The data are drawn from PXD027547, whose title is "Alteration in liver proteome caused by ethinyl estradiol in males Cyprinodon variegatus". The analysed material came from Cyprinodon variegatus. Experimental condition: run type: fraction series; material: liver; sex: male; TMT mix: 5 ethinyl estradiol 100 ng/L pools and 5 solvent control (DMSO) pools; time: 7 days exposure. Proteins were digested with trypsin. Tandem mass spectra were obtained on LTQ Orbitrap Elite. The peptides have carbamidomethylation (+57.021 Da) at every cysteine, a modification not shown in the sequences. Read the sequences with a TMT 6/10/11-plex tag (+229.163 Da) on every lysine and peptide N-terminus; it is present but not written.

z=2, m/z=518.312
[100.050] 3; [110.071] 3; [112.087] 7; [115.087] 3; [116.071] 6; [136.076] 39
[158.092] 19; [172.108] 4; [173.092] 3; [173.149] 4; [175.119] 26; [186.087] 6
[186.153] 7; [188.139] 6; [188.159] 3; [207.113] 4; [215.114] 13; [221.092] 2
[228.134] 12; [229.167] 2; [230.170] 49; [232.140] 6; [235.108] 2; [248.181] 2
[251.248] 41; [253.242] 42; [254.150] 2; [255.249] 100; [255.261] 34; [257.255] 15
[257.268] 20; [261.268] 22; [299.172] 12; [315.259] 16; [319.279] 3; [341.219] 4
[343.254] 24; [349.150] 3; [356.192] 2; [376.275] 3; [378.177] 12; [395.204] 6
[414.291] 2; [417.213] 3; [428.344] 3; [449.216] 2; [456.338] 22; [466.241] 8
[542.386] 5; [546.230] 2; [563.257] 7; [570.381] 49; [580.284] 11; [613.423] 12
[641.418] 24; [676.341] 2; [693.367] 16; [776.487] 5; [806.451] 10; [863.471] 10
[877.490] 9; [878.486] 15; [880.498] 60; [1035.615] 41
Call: LLNAYGR (99%)
Formula: C44[13C]4H79N12[15N]O12; Theoretical neutral mass: 1034.6076 Da; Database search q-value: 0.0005; Precursor neutral mass: 1034.609 Da; Residues whose order the peaks leave open: none
Annotation: y1 +R (175.12) | y2 +G (232.14) | y3 +Y (395.20) | y4 +A (466.24) | y5 +N (580.28) | y6 +L (693.37) | b1 +L (343.25) | b2 +L (456.34) | b3 +N (570.38) | b4 +A (641.42) | y1-NH3 (158.09) | y2-NH3 (215.11) | y3-NH3 (378.18) | y4-NH3 (449.22) | y5-NH3 (563.26) | y6-NH3 (676.34) | a1 (315.26) | a2 (428.34) | a3 (542.39) | a4 (613.42) | parent (1035.62) | internal LNA (299.17) | internal NAY (349.15) | Imm-R-NH3 (112.09) | Imm-Y (136.08) | whole tag (230.17)